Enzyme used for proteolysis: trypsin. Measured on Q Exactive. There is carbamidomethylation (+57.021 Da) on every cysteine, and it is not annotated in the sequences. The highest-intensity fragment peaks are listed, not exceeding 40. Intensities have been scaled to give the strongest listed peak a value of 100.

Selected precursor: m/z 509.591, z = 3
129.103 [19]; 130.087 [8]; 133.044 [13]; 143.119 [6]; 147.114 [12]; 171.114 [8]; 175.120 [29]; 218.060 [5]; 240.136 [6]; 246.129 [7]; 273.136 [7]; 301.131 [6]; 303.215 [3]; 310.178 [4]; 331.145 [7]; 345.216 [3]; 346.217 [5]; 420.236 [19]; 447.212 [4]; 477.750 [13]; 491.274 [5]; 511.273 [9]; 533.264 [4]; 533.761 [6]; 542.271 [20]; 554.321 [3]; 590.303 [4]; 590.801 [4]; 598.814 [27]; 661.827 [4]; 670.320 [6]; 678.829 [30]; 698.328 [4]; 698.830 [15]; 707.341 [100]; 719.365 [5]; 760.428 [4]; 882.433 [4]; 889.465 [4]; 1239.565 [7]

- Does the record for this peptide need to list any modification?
  No modifications to list.

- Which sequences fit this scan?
  LGCIEDRENHKR (99%)

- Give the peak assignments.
  175.120: y1, 303.215: y2, 554.321: y4, 420.236: y6 2+, 477.750: y7 2+, 542.271: y8 2+, 598.814: y9 2+, 678.829: y10 2+, 707.341: y11 2+, 171.114: b2, 331.145: b3, 533.264: y8-H2O 2+, 533.761: y8-NH3 2+, 590.303: y9-NH3 2+, 670.320: y10-NH3 2+, 698.830: y11-NH3 2+, 143.119: a2, 218.060: internal GC, 133.044: immonium C(cam), 590.801: y9-NH3 2+ isotope

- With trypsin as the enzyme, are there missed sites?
  Number missed: 2, directly after R7 and K11.

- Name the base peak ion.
  You are looking at y11 2+ at m/z 707.341, which corresponds to the last 11 residues (GCIEDRENHKR), charge 2+.